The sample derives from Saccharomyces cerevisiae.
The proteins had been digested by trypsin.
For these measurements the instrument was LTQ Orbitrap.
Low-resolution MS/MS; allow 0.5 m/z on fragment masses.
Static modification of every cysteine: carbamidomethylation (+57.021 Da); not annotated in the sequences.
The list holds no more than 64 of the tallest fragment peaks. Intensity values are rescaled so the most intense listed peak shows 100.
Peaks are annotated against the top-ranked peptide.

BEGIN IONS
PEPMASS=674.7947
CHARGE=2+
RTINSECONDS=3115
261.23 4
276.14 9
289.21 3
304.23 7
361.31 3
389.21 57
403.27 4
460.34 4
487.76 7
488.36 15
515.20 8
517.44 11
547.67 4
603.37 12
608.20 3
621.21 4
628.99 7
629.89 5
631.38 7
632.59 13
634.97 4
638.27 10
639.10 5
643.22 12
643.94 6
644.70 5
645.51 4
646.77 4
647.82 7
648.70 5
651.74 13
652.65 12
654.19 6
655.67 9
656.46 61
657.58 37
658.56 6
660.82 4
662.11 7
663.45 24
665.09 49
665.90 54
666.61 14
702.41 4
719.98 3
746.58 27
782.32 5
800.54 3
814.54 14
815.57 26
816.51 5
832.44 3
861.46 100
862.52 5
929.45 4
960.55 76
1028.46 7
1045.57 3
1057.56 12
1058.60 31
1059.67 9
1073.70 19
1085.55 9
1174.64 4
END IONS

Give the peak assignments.
276.14  b2
304.23  y2
361.31  a3
389.21  b3
403.27  y3
460.34  a4
488.36  b4
517.44  y4
603.37  b5
632.59  y5
665.90  parent-H2O++
746.58  y6
814.54  b7-H2O
832.44  b7
861.46  y7
862.52  y7 iso1
929.45  b8-NH3
960.55  y8
1028.46  b9-NH3
1045.57  b9
1073.70  y9
1174.64  b10

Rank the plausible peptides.
* CDIVDNDNVER (99%)

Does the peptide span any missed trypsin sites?
It has none.

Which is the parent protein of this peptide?
Calcipressin-like protein (RCN1, P36054), residues 16 to 26.

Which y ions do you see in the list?
y2, y3, y4, y5, y6, y7, y8 and y9.

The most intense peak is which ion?
Ion: y7. m/z: 861.46. Corresponds to the last 7 residues (DNDNVER), charge 1+.